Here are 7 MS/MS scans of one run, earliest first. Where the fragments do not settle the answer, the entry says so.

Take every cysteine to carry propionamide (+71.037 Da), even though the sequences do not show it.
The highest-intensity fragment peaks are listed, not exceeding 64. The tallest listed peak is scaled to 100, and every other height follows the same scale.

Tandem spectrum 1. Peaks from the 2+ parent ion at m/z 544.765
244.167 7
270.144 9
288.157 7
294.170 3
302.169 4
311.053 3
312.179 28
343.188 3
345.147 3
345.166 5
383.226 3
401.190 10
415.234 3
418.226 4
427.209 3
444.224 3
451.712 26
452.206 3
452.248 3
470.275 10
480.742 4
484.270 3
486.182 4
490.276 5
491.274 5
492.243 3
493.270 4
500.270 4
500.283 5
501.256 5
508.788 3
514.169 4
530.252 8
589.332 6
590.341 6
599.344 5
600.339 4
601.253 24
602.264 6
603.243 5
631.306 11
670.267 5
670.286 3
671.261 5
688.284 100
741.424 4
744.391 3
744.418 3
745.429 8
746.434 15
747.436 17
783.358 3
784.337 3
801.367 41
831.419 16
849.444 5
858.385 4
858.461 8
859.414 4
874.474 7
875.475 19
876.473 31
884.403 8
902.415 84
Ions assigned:
| m/z | ion |
|---|---|
| 270.14 | b3-H2O |
| 288.16 | b3 |
| 294.17 | y2-H2O |
| 312.18 | y2 |
| 383.23 | b4-H2O |
| 401.19 | y6 2+ |
| 427.21 | y3 |
| 451.71 | y7 2+ |
| 492.24 | y8-H2O 2+ |
| 514.17 | internal SCDH |
| 601.25 | y4 |
| 671.26 | y5-NH3 |
| 688.28 | y5 |
| 783.36 | y6-H2O |
| 784.34 | y6-NH3 |
| 801.37 | y6 |
| 884.40 | y7-H2O |
| 902.42 | y7 |
Candidate peptides:
1. SVTLSCDHR (99%)

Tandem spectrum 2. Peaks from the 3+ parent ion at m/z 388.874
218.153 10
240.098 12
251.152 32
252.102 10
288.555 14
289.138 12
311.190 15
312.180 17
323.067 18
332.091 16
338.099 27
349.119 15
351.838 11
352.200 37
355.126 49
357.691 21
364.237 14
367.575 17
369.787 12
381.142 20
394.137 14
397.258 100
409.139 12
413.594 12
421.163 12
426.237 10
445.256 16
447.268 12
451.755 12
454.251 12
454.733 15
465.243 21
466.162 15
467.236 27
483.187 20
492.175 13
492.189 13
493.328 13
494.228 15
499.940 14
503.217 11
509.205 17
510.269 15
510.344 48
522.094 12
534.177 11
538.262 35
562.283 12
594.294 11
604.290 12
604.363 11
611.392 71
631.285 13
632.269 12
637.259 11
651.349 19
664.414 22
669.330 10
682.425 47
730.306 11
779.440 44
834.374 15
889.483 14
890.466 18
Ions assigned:
| m/z | ion |
|---|---|
| 240.10 | b3-H2O |
| 352.20 | internal TIH |
| 355.13 | internal EQD(-18.01) |
| 364.24 | internal IHL |
| 397.26 | y3 |
| 445.26 | y8-H2O 2+ |
| 454.25 | y8 2+ |
| 466.16 | b5-NH3 |
| 483.19 | b5 |
| 510.27 | y9-NH3 2+ |
| 510.34 | y4 |
| 611.39 | y5 |
| 637.26 | b7-H2O |
| 664.41 | y6-H2O |
| 682.43 | y6 |
| 779.44 | y7 |
| 889.48 | y8-H2O |
| 890.47 | y8-NH3 |
Candidate peptides:
1. AGEQD(-18.01)ATIHLK (90%)

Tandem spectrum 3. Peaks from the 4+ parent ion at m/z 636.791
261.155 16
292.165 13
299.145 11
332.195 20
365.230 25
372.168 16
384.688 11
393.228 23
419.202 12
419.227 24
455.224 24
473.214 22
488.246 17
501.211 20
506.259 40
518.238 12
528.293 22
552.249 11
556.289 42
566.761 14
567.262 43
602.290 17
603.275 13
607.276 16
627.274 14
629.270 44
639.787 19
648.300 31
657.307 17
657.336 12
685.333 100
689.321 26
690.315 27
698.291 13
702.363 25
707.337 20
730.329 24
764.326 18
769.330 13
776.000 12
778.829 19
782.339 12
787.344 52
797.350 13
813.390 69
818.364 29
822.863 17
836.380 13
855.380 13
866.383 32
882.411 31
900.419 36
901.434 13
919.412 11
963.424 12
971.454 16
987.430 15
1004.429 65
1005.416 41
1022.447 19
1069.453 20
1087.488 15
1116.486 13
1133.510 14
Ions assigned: -
Candidate peptides: unknown

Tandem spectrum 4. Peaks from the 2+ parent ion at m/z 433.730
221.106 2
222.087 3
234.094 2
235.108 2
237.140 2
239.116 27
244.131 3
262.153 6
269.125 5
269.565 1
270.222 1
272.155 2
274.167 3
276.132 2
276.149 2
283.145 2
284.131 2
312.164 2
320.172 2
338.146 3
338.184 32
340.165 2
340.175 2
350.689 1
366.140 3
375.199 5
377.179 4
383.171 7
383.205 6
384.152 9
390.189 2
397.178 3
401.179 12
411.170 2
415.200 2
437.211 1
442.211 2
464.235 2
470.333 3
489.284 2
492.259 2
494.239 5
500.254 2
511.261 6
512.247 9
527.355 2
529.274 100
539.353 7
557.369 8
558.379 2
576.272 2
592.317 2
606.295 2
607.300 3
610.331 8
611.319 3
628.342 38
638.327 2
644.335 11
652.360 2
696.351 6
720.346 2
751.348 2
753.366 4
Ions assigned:
| m/z | ion |
|---|---|
| 221.11 | b2-H2O |
| 239.12 | b2 |
| 244.13 | y2-NH3 |
| 269.13 | internal PGGG |
| 320.17 | b3-H2O |
| 338.18 | b3 |
| 375.20 | y4 |
| 383.17 | internal PGGGN |
| 383.21 | y8 2+ |
| 415.20 | y5-NH3 |
| 492.26 | b5 |
| 512.25 | y6-NH3 |
| 529.27 | y6 |
| 606.30 | b7 |
| 611.32 | y7-NH3 |
| 628.34 | y7 |
| 720.35 | b8 |
Candidate peptides:
1. THVPGGGNK (99%)

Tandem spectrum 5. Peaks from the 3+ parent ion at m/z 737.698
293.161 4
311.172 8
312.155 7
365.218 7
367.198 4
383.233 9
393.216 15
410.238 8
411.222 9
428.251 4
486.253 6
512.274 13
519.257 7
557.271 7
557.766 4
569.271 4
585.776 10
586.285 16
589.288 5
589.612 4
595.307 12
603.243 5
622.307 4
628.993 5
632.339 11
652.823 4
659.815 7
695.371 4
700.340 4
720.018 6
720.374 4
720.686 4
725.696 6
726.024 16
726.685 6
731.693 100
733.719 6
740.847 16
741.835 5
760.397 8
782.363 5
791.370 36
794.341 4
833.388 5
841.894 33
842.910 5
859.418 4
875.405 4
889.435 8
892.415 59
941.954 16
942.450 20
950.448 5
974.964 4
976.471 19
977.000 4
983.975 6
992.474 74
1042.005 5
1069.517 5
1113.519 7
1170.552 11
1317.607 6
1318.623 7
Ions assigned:
| m/z | ion |
|---|---|
| 311.17 | b3-H2O |
| 312.16 | b3-NH3 |
| 410.24 | b4-H2O |
| 411.22 | b4-NH3 |
| 428.25 | b4 |
| 512.27 | b5-NH3 |
| 519.26 | y4 |
| 557.27 | y9 2+ |
| 585.78 | y10 2+ |
| 632.34 | y5 |
| 652.82 | b12-H2O 2+ |
| 731.69 | prec-H2O 3+ |
| 740.85 | y12 2+ |
| 760.40 | y6 |
| 782.36 | y13-H2O 2+ |
| 791.37 | y13 2+ |
| 833.39 | y14-NH3 2+ |
| 841.89 | y14 2+ |
| 889.44 | y7 |
| 892.42 | y15 2+ |
| 941.95 | y16 2+ |
| 942.45 | y16 2+ isotope |
| 976.47 | y8 |
| 983.98 | y17-NH3 2+ |
| 992.47 | y17 2+ |
| 1042.01 | y18 2+ |
| 1113.52 | y9 |
| 1170.55 | y10 |
| 1317.61 | y11 |
Candidate peptides:
1. QVTVTTTYFGHSEQISQER (99%)

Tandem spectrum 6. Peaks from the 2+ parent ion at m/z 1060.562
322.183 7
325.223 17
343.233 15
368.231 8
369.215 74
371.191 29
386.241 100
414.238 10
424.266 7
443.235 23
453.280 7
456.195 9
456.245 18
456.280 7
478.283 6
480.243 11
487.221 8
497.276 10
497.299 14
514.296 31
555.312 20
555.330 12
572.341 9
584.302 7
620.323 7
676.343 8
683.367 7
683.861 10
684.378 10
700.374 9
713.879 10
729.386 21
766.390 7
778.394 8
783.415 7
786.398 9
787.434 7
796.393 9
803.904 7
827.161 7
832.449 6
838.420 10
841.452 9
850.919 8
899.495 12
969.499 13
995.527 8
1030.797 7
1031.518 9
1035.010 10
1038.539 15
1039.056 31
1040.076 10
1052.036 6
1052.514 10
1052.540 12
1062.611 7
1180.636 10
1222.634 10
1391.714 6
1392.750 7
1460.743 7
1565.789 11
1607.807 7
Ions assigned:
| m/z | ion |
|---|---|
| 322.18 | internal ALH |
| 368.23 | y3-H2O |
| 369.22 | y3-NH3 |
| 371.19 | b4 |
| 386.24 | y3 |
| 497.28 | y4-NH3 |
| 514.30 | y4 |
| 555.31 | b6 |
| 683.37 | b7 |
| 729.39 | y6 |
| 783.42 | y14 2+ |
| 803.90 | b16 2+ |
| 969.50 | b10 |
| 1038.54 | y9 |
| 1052.04 | prec-NH3 2+ |
| 1052.54 | prec-NH3 2+ isotope |
| 1222.63 | y11 |
| 1391.71 | b14 |
| 1460.74 | b15-H2O |
| 1565.79 | y14 |
Candidate peptides:
1. AAVEALQSQALHATSQQPLR(+0.98) (40%)

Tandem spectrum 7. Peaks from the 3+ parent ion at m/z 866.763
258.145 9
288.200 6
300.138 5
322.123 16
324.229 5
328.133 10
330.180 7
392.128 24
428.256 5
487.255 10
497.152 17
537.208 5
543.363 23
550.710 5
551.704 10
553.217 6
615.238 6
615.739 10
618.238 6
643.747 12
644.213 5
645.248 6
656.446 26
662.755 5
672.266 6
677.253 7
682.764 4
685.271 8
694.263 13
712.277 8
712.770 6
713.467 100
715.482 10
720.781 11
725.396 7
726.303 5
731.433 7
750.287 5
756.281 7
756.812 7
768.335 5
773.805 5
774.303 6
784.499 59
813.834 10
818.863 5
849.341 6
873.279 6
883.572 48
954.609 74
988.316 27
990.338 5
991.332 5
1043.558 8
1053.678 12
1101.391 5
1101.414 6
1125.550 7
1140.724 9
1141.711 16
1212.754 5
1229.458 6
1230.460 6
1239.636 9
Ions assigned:
| m/z | ion |
|---|---|
| 258.15 | internal ASV |
| 288.20 | y2 |
| 497.15 | b3 |
| 543.36 | y5 |
| 644.21 | b4 |
| 656.45 | y6 |
| 713.47 | y7 |
| 784.50 | y8 |
| 883.57 | y9 |
| 954.61 | y10 |
| 988.32 | b7 |
| 1053.68 | y11 |
| 1101.39 | b8 |
| 1229.46 | b9 |
| 1230.46 | b9 isotope |
Candidate peptides:
1. (+27.99)-YCMFNDDIQGTASVAVAGILAALR (85%)

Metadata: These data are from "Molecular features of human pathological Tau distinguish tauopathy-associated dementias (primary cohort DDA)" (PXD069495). Sample from Homo sapiens. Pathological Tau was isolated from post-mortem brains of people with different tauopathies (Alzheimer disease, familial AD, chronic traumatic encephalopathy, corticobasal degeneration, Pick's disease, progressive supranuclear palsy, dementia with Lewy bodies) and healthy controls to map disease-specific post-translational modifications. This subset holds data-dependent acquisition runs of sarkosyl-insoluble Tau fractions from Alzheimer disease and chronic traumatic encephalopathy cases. Cortex homogenised, sarkosyl-insoluble fraction isolated by ultracentrifugation, FASP trypsin digestion with acrylamide alkylation, C18 desalting; nanoElute C18 90 min gradient on timsTOF Pro in DDA-PASEF mode. Sample conditions: material: cerebral cortex; clinical group: chronic traumatic encephalopathy; extract: sarkosyl-insoluble fraction. For digestion, trypsin was used. Spectra from timsTOF Pro.